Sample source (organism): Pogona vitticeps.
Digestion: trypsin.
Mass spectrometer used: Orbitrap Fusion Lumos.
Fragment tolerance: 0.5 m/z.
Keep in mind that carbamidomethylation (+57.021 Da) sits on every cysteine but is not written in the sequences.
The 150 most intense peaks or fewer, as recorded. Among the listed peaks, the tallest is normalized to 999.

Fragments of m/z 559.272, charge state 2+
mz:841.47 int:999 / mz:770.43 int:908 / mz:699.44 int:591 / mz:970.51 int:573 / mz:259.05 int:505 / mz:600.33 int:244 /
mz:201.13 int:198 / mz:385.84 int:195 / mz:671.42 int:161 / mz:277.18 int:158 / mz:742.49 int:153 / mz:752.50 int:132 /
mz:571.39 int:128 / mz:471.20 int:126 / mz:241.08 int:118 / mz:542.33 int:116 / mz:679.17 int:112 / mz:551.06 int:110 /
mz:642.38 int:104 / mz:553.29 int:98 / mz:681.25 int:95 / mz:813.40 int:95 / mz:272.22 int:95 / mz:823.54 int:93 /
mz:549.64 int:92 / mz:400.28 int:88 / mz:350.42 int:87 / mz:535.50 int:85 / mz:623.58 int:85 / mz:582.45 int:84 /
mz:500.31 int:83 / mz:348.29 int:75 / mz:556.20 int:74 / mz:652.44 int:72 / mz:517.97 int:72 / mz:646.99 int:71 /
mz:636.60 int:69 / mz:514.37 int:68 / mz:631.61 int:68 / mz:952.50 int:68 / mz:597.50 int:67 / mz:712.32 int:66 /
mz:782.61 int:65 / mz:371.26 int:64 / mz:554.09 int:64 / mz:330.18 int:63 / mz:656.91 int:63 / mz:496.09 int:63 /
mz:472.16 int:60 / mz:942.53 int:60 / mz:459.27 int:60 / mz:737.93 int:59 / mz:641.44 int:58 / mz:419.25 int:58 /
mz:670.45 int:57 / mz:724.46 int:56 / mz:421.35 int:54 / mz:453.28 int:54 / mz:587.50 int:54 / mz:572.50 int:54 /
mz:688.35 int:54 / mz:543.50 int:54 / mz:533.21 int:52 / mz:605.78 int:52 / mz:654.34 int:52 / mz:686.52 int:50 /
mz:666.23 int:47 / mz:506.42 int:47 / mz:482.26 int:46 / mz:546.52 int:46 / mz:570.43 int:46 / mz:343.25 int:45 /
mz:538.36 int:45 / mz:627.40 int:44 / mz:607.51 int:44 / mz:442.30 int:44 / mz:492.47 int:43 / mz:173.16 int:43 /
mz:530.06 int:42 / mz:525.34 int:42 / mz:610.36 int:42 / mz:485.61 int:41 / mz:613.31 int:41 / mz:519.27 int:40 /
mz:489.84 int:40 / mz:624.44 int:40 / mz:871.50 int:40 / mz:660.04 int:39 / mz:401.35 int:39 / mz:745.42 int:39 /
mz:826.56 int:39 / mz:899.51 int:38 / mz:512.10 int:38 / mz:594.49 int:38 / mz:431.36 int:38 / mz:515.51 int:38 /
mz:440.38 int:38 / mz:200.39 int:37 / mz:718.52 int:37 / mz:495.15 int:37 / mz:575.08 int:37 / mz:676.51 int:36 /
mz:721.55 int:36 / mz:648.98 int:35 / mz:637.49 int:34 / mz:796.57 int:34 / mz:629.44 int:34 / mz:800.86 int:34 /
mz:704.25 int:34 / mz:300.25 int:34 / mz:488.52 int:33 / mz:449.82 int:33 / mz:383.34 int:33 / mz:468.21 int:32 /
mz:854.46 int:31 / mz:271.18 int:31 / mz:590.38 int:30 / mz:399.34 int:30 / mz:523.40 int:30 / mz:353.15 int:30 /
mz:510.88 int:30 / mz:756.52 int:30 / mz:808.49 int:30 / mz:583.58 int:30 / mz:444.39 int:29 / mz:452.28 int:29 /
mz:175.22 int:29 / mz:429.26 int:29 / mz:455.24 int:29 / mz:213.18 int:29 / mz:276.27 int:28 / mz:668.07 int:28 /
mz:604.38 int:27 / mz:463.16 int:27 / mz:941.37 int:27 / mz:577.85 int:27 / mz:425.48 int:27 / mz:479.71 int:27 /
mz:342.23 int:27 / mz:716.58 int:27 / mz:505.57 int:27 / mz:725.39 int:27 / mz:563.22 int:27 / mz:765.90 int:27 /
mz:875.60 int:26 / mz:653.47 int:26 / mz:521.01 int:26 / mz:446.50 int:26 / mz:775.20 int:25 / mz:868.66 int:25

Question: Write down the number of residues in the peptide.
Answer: Residues: 11.

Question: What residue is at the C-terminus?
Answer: E = glutamate.

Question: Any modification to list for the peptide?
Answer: The answer is no.

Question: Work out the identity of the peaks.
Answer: y(2) 277.18 | y(4) 419.25 | b(3) 271.18 | b(4) 400.28 | b(5) 471.20 | b(6) 600.33 | b(7) 699.44 | b(7)^2 350.42 | b(8) 770.43 | b(8)^2 385.84 | b(9) 841.47 | b(10) 970.51 | y(5)-H2O 500.31 | b(5)-H2O 453.28 | b(8)-H2O 752.50 | b(9)-H2O 823.54 | b(10)-H2O 952.50 | a(7) 671.42

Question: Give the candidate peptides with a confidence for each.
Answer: KAAEAEVAAEE [very high, 99%]

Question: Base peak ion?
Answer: m/z 841.47, ion b(9), the first 9 residues (KAAEAEVAA), charge 1+.

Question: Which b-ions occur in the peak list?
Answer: b3, b4, b5, b6, b7, b8, b9 and b10.

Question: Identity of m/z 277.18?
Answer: m/z 277.18 is identified as y(2), representing the last 2 residues (EE), charge 1+.